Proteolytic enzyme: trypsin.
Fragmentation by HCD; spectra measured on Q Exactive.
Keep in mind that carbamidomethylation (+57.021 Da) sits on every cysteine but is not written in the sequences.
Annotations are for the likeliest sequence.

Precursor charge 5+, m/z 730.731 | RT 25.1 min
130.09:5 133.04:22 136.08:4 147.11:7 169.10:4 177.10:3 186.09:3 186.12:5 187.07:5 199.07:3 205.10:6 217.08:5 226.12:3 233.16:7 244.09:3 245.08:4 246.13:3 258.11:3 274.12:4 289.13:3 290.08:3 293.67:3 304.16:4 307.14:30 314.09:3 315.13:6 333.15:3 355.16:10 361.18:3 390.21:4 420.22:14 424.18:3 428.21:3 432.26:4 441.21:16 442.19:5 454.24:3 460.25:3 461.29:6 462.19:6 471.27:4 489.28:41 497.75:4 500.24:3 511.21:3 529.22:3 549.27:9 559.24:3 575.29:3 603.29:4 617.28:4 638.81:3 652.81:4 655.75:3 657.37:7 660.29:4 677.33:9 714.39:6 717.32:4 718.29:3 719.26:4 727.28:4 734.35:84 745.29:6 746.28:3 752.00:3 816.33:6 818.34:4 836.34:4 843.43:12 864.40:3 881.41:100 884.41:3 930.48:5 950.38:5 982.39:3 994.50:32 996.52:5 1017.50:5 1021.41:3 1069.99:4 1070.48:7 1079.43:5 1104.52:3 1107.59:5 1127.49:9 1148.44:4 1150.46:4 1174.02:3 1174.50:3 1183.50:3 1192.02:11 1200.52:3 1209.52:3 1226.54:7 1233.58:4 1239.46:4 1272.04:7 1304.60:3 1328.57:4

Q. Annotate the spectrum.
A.
y1 147.11
y2 307.14
y3 420.22
y4 549.27
y5 677.33
y6 734.35
y7 881.41
y7 2+ 441.21
y8 994.50
y8 2+ 497.75
y9 1107.59
b2 186.12
b4 390.21
b5 489.28
b6 2+ 293.67
b7 657.37
b8 714.39
b9 843.43
b10 930.48
b11 1017.50
b12 1104.52
b13 1233.58
b13 2+ 617.28
b14 1304.60
b14 2+ 652.81
b22 2+ 1069.99
b23 2+ 1127.49
b23 3+ 752.00
b24 2+ 1192.02
b25 2+ 1272.04
b26 2+ 1328.57
y1-NH3 130.09
y2-H2O 289.13
y5-NH3 660.29
y6-NH3 717.32
y7-NH3 864.40
y21-NH3 2+ 1200.52
b2-NH3 169.10
b3-NH3 226.12
b5-H2O 471.27
b11-H2O 2+ 500.24
b24-NH3 2+ 1183.50
a5 461.29
int GF-CO 177.10
int GQ 186.09
int GE 187.07
int ES-H2O 199.07
int GF 205.10
int ES 217.08
int EN 244.09
int DE 245.08
int CL-CO 246.13
int QE 258.11
int CL 274.12
int EC 290.08
int GFV 304.16
int GQE 315.13
int FGQ 333.15
int PAGE 355.16
int GQEI 428.21
int KGFV 432.26
int PAGES 442.19
int FGQE 462.19
C(cam) immonium 133.04
Y immonium 136.08
b22 2+ M+1 1070.48

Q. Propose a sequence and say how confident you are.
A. GKGFVPAGESSSEAGGENYKDADECLLFGQEICK
Certainty: 0.99
Lower-ranked matches: -

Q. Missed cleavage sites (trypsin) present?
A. After K2 and K20; 2 in total.

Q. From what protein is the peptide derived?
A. Latent-transforming growth factor beta-binding protein 1 (LTBP1, Q14766), residues 1404 to 1437.

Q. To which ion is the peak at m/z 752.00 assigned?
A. The annotation at m/z 752.00 is b23 3+, which stands for the first 23 residues (GKGFVPAGESSSEAGGENYKDAD), charge 3+.

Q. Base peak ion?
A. It is y7 at m/z 881.41: the last 7 residues (FGQEICK), charge 1+.